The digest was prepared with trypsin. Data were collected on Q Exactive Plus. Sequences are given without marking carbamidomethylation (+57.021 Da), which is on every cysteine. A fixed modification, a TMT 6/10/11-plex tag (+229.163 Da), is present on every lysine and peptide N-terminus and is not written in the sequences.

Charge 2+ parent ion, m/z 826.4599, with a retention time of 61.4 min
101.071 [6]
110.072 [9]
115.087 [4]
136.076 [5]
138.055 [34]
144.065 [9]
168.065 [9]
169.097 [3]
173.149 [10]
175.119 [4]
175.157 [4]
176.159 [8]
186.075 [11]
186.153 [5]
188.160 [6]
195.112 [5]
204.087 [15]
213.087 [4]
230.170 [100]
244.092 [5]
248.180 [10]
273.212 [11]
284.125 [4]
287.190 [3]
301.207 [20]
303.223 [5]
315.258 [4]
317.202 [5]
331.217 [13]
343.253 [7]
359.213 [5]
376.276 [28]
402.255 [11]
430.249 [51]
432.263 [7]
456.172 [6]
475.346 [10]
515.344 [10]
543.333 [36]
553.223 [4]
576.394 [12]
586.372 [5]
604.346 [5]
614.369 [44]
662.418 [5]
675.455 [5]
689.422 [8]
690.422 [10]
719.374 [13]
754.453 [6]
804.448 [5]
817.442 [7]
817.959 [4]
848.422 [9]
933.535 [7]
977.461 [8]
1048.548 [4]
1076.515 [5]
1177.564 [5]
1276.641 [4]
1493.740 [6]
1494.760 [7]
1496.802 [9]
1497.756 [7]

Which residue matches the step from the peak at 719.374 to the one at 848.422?
The peaks are 129.048 apart, matching glutamate (E) with residue mass 129.043.

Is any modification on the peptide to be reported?
Modifications to report: none.

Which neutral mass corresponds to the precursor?
Mass (neutral) 1650.905 Da, computed as (m/z − 1.00728) × 2.

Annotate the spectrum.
{"376.276": "y_1", "475.346": "y_2", "576.394": "y_3", "675.455": "y_4", "933.535": "y_6", "331.217": "b_1", "432.263": "b_2", "604.346": "b_4", "719.374": "b_5", "848.422": "b_6", "977.461": "b_7", "1076.515": "b_8", "1177.564": "b_9", "1276.641": "b_10", "303.223": "a_1", "817.442": "prec-18^2", "817.959": "prec-17^2", "230.170": "cleaved tag"}

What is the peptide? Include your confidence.
TTTADEEVTVK (0.99)